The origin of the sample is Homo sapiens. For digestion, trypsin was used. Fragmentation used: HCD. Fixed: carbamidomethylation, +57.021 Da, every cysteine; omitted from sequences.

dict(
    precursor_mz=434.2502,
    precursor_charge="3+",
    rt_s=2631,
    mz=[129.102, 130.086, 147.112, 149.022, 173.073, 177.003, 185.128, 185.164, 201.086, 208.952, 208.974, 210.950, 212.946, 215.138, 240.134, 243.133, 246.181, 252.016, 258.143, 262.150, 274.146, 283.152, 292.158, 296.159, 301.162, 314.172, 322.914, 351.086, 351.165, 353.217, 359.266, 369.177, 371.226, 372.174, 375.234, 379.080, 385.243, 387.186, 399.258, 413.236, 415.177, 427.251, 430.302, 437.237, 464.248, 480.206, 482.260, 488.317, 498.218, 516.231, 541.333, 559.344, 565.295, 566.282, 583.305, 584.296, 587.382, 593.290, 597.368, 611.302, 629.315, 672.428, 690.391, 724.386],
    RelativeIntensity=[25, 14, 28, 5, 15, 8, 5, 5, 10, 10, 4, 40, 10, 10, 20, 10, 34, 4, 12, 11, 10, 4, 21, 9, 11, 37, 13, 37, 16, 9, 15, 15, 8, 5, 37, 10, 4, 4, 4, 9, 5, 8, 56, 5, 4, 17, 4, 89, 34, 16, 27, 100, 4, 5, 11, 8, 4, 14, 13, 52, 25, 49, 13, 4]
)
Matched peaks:
| m/z | ion |
|---|---|
| 147.112 | y1 |
| 246.181 | y2 |
| 359.266 | y3 |
| 430.302 | y4 |
| 559.344 | y5 |
| 672.428 | y6 |
| 258.143 | b2 |
| 387.186 | b3 |
| 516.231 | b4 |
| 629.315 | b5 |
| 129.102 | y1-H2O |
| 130.086 | y1-NH3 |
| 541.333 | y5-H2O |
| 240.134 | b2-H2O |
| 369.177 | b3-H2O |
| 498.218 | b4-H2O |
| 611.302 | b5-H2O |
| 724.386 | b6-H2O |
| 185.128 | int AL |
| 201.086 | int EA |
| 215.138 | int EI-CO |
| 243.133 | int EI |
| 296.159 | int LEA-H2O |
| 314.172 | int LEA |
| 372.174 | int EEI |
| 413.236 | int EALV |
| 427.251 | int ILEA |
Suggested sequence: EKEEILEALVK - 0.99
PTMs: none
Chemical formula: C58H101N13O20
Precursor error: +0.1 ppm
Share of listed intensity explained: 56%
Protein: Tetratricopeptide repeat protein 23-like (TTC23L, Q6PF05)
Position in protein: 155-165
Stretches of unproven order: E1-K2